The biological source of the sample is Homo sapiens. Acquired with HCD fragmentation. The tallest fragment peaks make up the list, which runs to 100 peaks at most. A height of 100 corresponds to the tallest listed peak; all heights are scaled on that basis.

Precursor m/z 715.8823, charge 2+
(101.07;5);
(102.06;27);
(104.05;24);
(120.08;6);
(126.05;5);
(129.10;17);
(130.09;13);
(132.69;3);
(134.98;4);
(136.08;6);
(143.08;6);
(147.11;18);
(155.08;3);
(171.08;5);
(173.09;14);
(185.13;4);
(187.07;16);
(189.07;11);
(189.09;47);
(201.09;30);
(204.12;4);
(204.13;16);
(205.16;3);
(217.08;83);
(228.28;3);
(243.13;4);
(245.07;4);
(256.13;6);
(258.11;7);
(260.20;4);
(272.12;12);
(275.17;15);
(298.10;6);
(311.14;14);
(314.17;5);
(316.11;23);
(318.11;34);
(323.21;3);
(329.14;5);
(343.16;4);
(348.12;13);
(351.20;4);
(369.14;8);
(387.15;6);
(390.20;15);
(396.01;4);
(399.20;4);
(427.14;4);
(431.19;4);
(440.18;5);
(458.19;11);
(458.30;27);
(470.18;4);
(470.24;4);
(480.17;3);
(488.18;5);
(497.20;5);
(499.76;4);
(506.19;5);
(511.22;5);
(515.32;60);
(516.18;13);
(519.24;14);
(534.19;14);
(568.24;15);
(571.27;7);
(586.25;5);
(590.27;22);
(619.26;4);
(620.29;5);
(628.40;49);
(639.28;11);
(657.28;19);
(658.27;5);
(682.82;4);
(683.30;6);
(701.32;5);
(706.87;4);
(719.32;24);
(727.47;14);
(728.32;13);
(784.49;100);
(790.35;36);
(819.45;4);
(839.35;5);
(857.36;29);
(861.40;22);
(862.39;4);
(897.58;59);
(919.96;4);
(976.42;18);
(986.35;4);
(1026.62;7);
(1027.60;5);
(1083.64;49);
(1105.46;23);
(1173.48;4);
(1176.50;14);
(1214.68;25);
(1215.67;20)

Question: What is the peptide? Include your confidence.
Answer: SEMGELGVLGPTIK (very high)

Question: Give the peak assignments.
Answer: {"147.11": "y(1)", "260.20": "y(2)", "458.30": "y(4)", "515.32": "y(5)", "628.40": "y(6)", "727.47": "y(7)", "784.49": "y(8)", "897.58": "y(9)", "1026.62": "y(10)", "1083.64": "y(11)", "1214.68": "y(12)", "217.08": "b(2)", "348.12": "b(3)", "534.19": "b(5)", "129.10": "y(1)-H2O", "130.09": "y(1)-NH3", "516.18": "b(5)-H2O", "189.09": "a(2)", "506.19": "a(5)", "155.08": "internal GP", "187.07": "internal GE", "189.07": "internal MG", "243.13": "internal EL", "256.13": "internal GPT", "318.11": "internal EMG", "431.19": "internal MGEL", "102.06": "immonium E", "104.05": "immonium M"}

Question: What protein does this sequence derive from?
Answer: Glutaryl-CoA dehydrogenase, mitochondrial (GCDH, Q92947), residues 98 to 111.

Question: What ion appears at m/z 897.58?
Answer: The ion at m/z 897.58 is y(9), corresponding to the last 9 residues (LGVLGPTIK), charge 1+.

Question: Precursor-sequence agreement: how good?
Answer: m/z calculated: 715.8816. Resulting error: +1.0 ppm.

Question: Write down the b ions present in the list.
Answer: b2, b3 and b5.